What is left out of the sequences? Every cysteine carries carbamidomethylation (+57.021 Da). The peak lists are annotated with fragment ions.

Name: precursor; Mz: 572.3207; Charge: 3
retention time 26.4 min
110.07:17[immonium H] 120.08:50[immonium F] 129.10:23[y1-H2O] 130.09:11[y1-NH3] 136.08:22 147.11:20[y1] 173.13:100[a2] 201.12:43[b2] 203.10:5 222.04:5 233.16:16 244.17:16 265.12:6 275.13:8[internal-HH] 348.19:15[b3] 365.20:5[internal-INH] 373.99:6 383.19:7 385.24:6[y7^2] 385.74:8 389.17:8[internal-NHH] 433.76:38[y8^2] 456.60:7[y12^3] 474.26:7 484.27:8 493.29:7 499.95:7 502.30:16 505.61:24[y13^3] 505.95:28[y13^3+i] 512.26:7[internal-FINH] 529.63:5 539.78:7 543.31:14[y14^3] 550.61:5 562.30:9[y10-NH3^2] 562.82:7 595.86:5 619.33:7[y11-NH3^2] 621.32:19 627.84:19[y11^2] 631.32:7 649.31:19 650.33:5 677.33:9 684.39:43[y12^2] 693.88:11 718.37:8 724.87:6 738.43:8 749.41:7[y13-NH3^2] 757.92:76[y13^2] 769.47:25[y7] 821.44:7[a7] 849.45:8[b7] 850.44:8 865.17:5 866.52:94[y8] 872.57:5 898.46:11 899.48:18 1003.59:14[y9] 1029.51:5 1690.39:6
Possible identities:
* SLFINHHPPGQIARK | 0.99
Modified residues: none; Error: -1.4 ppm; Matched intensity: 70%; Backbone bonds with an ion: 8 of 14; Taxon: Homo sapiens; Residues whose order the peaks leave open: N5-H6, P9-R14

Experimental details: Biological source: Homo sapiens. Enzyme used for proteolysis: trypsin. The fragments were produced by HCD.